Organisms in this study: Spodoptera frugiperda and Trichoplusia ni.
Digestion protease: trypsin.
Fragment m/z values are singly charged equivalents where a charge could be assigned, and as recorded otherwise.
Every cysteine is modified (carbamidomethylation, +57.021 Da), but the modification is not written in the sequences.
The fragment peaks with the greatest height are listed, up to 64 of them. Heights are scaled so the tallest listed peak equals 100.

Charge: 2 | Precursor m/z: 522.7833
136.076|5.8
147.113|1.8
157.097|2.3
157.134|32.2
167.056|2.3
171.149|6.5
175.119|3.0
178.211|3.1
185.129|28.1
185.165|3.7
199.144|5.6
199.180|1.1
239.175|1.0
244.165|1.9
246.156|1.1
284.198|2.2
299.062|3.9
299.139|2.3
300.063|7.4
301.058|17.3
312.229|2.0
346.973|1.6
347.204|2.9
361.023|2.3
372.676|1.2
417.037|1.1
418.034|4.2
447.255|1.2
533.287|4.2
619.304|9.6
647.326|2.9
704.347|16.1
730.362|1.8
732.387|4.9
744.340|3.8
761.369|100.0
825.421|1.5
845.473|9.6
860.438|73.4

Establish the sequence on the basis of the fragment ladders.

For the precursor at m/z 522.7833 in charge state 2+, the neutral mass is 1043.552 Da.

y fragments, read from the C-terminus, starting with one water and one proton (19.018):
y1 175.119: +156.101 = R
y2 246.156: +71.037 = A
y3 347.204: +101.048 = T
y4 533.287: +186.083 = W
y5 647.326: +114.039 = N
y6 704.347: +57.021 = G
y7 761.369: +57.022 = G
y8 860.438: +99.069 = V
From the final y ion to the whole peptide (MH+): 184.12 = a gap that fits A + L/I (order open)

b ladder from the N-terminus, baseline proton = 1.007:
b2 185.129: +184.122 = a gap that fits A + L/I (order open)
b3 284.198: +99.069 = V

These steps get as far as [184.122 Da]VGGNWTAR, leaving the gaps open.

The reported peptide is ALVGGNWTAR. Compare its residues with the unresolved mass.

AL accounts for the 184.122 gap (calc. 184.121).
Its calculated mass is 1043.551 Da, and the precursor gives 1043.552.

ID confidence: 99%
Peak identities: internal VG = 157.10, a2 = 157.13, y1 = 175.12, b2 = 185.13, y2 = 246.16, b3 = 284.20, y3 = 347.20, y7-NH3 2+ = 372.68, y4 = 533.29, y5 = 647.33, y6 = 704.35, y7-NH3 = 744.34, y7 = 761.37, y8 = 860.44